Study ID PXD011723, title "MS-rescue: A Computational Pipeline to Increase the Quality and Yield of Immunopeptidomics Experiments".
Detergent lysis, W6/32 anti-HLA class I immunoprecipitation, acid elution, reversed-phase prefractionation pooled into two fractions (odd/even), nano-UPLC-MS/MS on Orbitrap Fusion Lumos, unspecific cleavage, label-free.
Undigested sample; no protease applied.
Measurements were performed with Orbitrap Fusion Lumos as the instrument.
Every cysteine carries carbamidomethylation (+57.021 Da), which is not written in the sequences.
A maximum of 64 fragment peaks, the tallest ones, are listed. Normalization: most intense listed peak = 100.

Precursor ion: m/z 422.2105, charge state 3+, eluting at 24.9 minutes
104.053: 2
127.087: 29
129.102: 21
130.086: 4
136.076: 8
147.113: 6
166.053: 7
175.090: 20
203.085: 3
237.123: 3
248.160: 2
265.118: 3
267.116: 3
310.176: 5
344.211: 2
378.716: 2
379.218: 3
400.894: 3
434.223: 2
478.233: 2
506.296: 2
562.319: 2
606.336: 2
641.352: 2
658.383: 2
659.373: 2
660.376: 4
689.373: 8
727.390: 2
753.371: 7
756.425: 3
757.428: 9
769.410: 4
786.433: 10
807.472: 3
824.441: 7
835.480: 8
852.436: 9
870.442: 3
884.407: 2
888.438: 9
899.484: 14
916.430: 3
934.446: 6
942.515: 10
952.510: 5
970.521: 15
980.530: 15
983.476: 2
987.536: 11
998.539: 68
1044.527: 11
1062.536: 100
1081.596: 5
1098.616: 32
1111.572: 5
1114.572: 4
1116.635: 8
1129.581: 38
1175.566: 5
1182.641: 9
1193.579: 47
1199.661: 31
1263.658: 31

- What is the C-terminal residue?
  Lysine, K.

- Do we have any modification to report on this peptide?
  Yes. To be listed: oxidation on M8.

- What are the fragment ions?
  immonium M	104.05
y(1)-H2O	129.10
y(1)-NH3	130.09
immonium Y	136.08
y(1)	147.11
a(2)	175.09
b(2)	203.09
y(2)	310.18
b(8)^2	478.23
y(7)-CH4SO	835.48
y(7)	899.48
y(8)-CH4SO	998.54
y(8)-H2O	1044.53
y(8)	1062.54
y(9)-CH4SO	1129.58
y(9)-H2O	1175.57
y(9)	1193.58

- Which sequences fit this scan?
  {"AMYSRKAM[+15.9949]YK": "almost certain"}
Likely interfering peptide: KTYIPPKGETK/3 at m/z 421.24, with y(2) 248.16, y(4) 434.22, b(4) 506.30, y(5) 562.32, y(6) 659.37, y(7) 756.43